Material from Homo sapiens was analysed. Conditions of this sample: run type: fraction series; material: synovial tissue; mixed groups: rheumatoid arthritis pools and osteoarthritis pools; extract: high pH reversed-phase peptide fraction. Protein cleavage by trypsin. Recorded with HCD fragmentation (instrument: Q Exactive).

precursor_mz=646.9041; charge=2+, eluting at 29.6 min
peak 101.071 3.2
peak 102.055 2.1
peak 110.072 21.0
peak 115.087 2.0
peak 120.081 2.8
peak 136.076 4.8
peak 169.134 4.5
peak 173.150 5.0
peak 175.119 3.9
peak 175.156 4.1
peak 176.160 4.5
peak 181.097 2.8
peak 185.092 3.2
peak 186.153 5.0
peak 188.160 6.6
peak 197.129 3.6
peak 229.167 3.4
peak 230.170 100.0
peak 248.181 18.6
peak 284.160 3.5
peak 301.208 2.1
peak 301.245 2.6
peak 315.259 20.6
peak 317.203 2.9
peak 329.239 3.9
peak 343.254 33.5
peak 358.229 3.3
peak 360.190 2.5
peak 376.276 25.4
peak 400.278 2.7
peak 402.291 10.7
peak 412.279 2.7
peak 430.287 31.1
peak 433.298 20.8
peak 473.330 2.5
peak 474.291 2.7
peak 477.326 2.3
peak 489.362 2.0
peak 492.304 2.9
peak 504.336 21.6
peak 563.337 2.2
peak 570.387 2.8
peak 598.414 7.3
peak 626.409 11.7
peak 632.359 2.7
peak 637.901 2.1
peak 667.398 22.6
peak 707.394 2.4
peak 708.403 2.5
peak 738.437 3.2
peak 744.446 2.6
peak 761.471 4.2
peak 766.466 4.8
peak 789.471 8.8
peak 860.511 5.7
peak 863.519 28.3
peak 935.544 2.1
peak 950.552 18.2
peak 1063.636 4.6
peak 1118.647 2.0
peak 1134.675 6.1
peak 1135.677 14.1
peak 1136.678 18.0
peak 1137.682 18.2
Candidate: [TMT6plex]-LSPVYAGK[TMT6plex] (prob. 99%)
Modified residues: a TMT 6/10/11-plex tag on the N-terminus and a TMT 6/10/11-plex tag on K8
Theoretical neutral mass: 1291.7906 Da
Error: +2.4 ppm
Intensity explained: 67%
Cleavages seen: 7 of 7
Protein: von Willebrand factor (VWF, P04275)
Taxon: Homo sapiens
Measured neutral mass: 1291.794 Da
Residues whose order the peaks leave open: none
Annotated peaks:
- y1 +K[TMT6plex], 376.276
- y2 +G, 433.298
- y3 +A, 504.336
- y4 +Y, 667.398
- y5 +V, 766.466
- y6 +P, 863.519
- y7 +S, 950.552
- b1 +[TMT6plex]-L, 343.254
- b2 +S, 430.287
- b4 +PV, 626.409
- b5 +Y, 789.471
- b6 +A, 860.511
- b2-H2O, 412.279
- a1, 315.259
- a2, 402.291
- a4, 598.414
- a5, 761.471
- precursor-H2O^2+, 637.901
- int PV-CO, 169.134
- int SP, 185.092
- int PV, 197.129
- int SPV, 284.160
- int PVY, 360.190
- Y immonium, 136.076
- cleaved tag, 230.170